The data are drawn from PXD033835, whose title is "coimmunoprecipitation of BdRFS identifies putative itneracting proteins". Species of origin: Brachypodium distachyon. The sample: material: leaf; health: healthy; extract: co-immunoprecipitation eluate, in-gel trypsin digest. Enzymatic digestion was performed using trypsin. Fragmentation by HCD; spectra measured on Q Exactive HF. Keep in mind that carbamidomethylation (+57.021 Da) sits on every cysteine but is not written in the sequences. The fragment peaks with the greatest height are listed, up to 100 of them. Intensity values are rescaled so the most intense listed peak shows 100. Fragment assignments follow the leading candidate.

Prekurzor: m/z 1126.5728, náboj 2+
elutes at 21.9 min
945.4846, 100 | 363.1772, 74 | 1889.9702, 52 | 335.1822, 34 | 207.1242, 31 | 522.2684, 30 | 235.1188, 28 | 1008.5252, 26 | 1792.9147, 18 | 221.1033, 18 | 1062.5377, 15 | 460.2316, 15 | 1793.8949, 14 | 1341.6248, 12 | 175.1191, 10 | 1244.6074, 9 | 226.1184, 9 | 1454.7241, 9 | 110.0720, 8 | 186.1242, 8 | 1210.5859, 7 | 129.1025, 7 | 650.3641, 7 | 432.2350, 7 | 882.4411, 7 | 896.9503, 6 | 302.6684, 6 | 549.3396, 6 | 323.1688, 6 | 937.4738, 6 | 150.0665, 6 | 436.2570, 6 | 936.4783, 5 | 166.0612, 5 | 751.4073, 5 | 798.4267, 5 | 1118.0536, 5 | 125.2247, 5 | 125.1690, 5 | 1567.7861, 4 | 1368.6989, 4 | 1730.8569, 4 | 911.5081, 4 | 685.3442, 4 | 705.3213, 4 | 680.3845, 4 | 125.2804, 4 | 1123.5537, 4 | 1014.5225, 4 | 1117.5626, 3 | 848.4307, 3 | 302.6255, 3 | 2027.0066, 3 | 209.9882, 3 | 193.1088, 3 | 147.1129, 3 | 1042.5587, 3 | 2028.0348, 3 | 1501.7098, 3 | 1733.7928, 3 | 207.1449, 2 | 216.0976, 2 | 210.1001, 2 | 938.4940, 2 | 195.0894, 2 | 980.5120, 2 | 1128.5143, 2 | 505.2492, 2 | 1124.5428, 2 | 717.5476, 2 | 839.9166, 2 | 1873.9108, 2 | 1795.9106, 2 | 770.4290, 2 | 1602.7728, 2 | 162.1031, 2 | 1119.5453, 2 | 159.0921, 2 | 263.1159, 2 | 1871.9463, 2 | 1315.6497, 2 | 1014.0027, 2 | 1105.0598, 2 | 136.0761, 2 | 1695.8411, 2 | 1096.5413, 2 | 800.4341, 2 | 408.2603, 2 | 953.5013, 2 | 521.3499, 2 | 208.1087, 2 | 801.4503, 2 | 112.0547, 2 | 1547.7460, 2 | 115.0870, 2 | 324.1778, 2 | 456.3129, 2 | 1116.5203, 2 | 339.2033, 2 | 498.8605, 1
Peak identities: imm(H) (110.0720) | imm(Y) (136.0761) | imm(W) (159.0921) | y1 (175.1191) | PH-CO internal (207.1242) | b3-H2O (208.1087) | b3 (226.1184) | PH internal (235.1188) | PPQ internal (323.1688) | a4 (335.1822) | PQL internal (339.2033) | b4 (363.1772) | a5 (432.2350) | PPQL internal (436.2570) | b5 (460.2316) | y4-NH3 (505.2492) | y4 (522.2684) | PPQLL internal (549.3396) | y5 (650.3641) | PPQLLM internal (680.3845) | b7 (685.3442) | y6 (751.4073) | a8 (770.4290) | b8 (798.4267) | y14-NH3++ (839.9166) | y14++ (848.4307) | y15++ (896.9503) | b9 (911.5081) | y16-H2O++ (936.4783) | y7 (937.4738) | y16++ (945.4846) | y8 (1008.5252) | y17++ (1014.0027) | b10 (1042.5587) | y18++ (1062.5377) | precursor-H2O++ (1117.5626) | precursor-NH3++ (1118.0536) | y9 (1123.5537) | y10 (1210.5859) | b12 (1244.6074) | b13 (1315.6497) | y11 (1341.6248) | y12 (1454.7241) | b14 (1501.7098) | y13 (1567.7861) | b15 (1602.7728) | y14 (1695.8411) | b16 (1730.8569) | y15 (1792.9147) | y16-H2O (1871.9463) | y16 (1889.9702) | y17 (2027.0066)
Candidate: GAPHPPQLLMSDAWTKPYSR [secure]
Modifications: none
Elemental formula: C102H154N28O28S
Intensity explained: 79%
Bonds covered: 16 of 19
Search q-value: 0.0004
Organism: Brachypodium distachyon
Measured neutral mass: 2251.131 Da
Residues the ladder does not order: G1-A2, P17-S19